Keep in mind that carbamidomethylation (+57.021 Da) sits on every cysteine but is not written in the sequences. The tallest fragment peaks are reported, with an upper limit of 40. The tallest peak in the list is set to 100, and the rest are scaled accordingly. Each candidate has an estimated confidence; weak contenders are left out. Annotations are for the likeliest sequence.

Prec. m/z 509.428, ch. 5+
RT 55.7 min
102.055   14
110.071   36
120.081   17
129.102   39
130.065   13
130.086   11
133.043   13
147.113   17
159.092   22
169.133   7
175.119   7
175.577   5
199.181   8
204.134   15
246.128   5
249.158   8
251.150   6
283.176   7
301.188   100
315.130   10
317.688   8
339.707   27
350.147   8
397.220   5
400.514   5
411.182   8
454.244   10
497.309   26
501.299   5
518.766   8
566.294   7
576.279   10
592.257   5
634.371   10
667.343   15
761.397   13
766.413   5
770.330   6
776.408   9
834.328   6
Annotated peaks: 147.113 (y1 +K), 204.134 (y2 +G), 301.188 (y3 +P), 497.309 (y5 +PV), 249.158 (y5++), 634.371 (y6 +H), 317.688 (y6++), 454.244 (y8++ +CI), 518.766 (y9++ +E), 576.279 (y10++ +D), 834.328 (b6), 129.102 (y1-H2O), 130.086 (y1-NH3), 283.176 (y3-H2O), 350.147 (b3-CH4SO), 770.330 (b6-CH4SO), 251.150 (internal IH), 411.182 (internal CIH), 102.055 (immonium E), 110.071 (immonium H), 120.081 (immonium F), 133.043 (immonium C(cam)), 159.092 (immonium W)
Candidate: M[Oxidation]EHCFLKWDEDECIHPVPGK 0.90
Intensity explained: 72%
Bond coverage: 9 of 19
Protein match: Fibrillin-2 (Fbn2, Q61555)

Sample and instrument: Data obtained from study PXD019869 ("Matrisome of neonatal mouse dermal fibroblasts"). Taxon: Mus musculus. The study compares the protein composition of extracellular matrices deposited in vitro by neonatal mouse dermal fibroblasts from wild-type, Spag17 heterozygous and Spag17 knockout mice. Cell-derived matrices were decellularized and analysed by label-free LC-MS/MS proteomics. Sample conditions: material: extracellular matrix deposited by neonatal dermal fibroblasts; genotype: wild type; extract: decellularized matrix, urea solubilized, deglycosylated, Lys-C/trypsin digest. The protease used was trypsin. The instrument was LTQ Orbitrap Velos.